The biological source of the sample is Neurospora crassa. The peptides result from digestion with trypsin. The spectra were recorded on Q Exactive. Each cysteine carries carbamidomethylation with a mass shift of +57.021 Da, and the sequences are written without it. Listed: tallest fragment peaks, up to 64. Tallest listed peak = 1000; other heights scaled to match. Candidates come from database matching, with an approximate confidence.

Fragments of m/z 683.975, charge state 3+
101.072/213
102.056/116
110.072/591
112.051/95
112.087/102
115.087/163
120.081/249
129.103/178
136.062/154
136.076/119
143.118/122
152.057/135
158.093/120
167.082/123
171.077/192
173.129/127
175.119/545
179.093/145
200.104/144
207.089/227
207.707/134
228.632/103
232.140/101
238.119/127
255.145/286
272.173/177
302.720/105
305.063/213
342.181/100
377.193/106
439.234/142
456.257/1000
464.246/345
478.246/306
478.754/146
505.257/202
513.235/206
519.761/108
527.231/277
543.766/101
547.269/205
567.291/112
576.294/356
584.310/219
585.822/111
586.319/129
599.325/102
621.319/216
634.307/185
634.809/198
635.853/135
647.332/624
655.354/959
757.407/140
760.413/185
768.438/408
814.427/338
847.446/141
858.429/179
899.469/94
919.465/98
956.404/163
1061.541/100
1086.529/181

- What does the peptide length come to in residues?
  18 residues in total.

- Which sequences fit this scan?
  AVS(ph)HPFPAS(ph)PMIAQPSPR, probability 0.99

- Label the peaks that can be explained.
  {"175.119": "y(1)", "272.173": "y(2)", "456.257": "y(4)", "228.632": "y(4)++", "584.310": "y(5)", "655.354": "y(6)", "768.438": "y(7)", "899.469": "y(8)", "158.093": "y(1)-NH3", "255.145": "y(2)-NH3", "342.181": "y(3)-NH3", "439.234": "y(4)-NH3", "567.291": "y(5)-NH3", "377.193": "b(4)-H3PO4", "621.319": "b(6)-H3PO4", "956.404": "b(9)-H3PO4", "527.231": "b(10)-H3PO4++", "143.118": "a(2)", "200.104": "internal-AQ", "305.063": "internal-S(ph)H", "101.072": "Imm-Q", "110.072": "Imm-H", "112.087": "Imm-R-NH3", "120.081": "Imm-F"}

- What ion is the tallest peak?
  That's y(4) at m/z 456.257, in other words the last 4 residues (PSPR), charge 1+.

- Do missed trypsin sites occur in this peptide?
  Zero missed sites.

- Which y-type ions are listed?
  y1, y2, y4, y5, y6, y7 and y8.

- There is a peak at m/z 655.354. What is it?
  The peak at m/z 655.354 is y(6): the last 6 residues (AQPSPR), charge 1+.